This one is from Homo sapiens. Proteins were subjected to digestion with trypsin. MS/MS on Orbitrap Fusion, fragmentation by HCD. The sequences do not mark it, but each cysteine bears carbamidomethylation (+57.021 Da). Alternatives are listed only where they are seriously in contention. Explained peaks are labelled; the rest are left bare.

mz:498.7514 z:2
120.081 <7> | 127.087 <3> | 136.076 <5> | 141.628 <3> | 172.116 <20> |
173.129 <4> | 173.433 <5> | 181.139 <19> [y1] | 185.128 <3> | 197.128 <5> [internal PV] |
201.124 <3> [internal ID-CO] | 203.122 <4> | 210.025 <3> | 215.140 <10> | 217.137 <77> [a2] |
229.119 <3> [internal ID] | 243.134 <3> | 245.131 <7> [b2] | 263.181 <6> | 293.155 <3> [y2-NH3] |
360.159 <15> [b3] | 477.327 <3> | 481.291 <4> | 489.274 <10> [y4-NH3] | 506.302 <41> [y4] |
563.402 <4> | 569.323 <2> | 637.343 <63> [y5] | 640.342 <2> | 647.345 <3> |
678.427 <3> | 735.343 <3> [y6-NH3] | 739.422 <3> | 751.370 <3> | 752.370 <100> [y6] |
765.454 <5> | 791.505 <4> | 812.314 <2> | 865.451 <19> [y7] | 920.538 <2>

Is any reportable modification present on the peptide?
Yes, the peptide has a heavy SILAC label on R8.

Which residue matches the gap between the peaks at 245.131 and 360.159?
A difference of 115.028 is observed; it matches aspartate (D), residue mass 115.027.

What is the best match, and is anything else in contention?
  MIDMPVER[+6.0201] (prob. 99%)